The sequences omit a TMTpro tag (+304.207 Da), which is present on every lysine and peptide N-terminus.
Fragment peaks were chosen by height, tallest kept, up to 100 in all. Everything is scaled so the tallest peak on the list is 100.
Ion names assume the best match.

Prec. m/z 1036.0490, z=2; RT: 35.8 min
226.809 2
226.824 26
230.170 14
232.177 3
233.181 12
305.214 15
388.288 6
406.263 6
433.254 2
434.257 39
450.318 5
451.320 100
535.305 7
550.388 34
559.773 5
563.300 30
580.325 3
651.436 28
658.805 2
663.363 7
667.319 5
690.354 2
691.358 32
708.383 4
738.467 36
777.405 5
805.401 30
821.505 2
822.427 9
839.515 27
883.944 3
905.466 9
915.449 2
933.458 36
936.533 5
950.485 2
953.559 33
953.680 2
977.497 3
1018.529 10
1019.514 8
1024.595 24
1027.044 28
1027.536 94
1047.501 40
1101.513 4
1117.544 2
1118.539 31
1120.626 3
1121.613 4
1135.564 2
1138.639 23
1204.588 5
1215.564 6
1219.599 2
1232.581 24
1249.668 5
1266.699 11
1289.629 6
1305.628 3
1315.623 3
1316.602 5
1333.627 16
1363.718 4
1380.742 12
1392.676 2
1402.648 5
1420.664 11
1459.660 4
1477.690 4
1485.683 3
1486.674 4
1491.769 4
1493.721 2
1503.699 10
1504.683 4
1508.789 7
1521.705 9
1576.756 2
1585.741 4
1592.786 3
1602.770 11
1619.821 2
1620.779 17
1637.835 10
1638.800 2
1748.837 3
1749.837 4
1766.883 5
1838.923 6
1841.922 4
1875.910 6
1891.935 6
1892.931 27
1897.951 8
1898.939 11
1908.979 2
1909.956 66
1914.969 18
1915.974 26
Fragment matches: y1 451.32, y2 550.39, y3 651.44, y4 738.47, y5 839.52, y6 953.56, y7 1024.60, y8 1138.64, y9 1266.70, y10 1380.74, y11 1508.79, y12 1637.84, b1 434.26, b2 563.30, b3 691.36, b4 805.40, b5 933.46, b6 1047.50, b7 1118.54, b8 1232.58, b9 1333.63, b10 1420.66, b11 1521.71, b12 1620.78, y5-H2O 821.51, y6-NH3 936.53, y8-H2O 1120.63, y8-NH3 1121.61, y9-NH3 1249.67, y10-NH3 1363.72, y11-NH3 1491.77, y12-H2O 1619.82, b5-H2O 915.45, b7-NH3 1101.51, b8-NH3 1215.56, b9-H2O 1315.62, b9-NH3 1316.60, b10-H2O 1402.65, b11-H2O 1503.70, b11-NH3 1504.68, b12-H2O 1602.77, a1 406.26, a2 535.31, a3 663.36, a4 777.41, a5 905.47, a6 1019.51, a8 1204.59, a9 1305.63, a10 1392.68, a11 1493.72, a12 1592.79, p-H2O(2+) 1027.04, p-NH3(2+) 1027.54, tag ion 305.21
Top candidate: EEQNQNANTSTVK - 99%
Calculated mass: 2070.0839 Da
Intensity explained: 73%
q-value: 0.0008
From protein: Uncharacterized protein (Bd2005, Q6MLK3)
Residues: 23-35
Organism: Bdellovibrio bacteriovorus
Precursor neutral mass: 2070.083 Da
Termini: one end was not made by the enzyme

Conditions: The digest was prepared with trypsin. Data were collected on Orbitrap Fusion Lumos.